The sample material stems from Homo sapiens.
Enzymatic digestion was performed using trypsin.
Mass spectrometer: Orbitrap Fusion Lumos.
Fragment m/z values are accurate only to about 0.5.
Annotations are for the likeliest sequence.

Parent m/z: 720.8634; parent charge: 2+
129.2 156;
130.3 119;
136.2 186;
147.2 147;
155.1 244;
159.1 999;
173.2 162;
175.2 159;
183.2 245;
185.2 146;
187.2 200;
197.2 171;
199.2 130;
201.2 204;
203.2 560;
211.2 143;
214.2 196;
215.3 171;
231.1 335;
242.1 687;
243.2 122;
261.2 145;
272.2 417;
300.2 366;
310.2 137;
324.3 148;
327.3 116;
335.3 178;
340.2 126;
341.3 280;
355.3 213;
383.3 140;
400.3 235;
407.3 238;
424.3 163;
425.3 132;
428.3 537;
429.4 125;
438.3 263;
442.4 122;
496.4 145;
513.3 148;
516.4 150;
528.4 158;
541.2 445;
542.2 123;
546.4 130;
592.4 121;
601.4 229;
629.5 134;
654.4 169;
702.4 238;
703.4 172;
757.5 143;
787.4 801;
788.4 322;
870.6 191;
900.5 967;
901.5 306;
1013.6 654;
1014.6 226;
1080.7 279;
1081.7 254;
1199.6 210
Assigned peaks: 147.2 -> y1, 335.3 -> y3, 438.3 -> y4, 601.4 -> y5, 787.4 -> y7, 900.5 -> y8, 1013.6 -> y9, 1199.6 -> y10, 242.1 -> b3, 428.3 -> b4, 541.2 -> b5, 654.4 -> b6, 214.2 -> a3, 400.3 -> a4, 513.3 -> a5, 129.2 -> b2 or y1-H2O, 136.2 -> imm(Y), 159.1 -> imm(W), 429.4 -> b4 isotope, 542.2 -> b5 isotope, 788.4 -> y7 isotope, 901.5 -> y8 isotope, 1014.6 -> y9 isotope
Proposed peptide: GALWILGEYCSTK
Confidence in the match: 99%
Also possible: none
Chemical formula: C66H101N15O19S
Monoisotopic mass: 1439.7119 Da
Precursor error: +0.2 ppm
Matched intensity: 51%
Bond coverage: 8 of 12
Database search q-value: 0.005
Protein's organism: Homo sapiens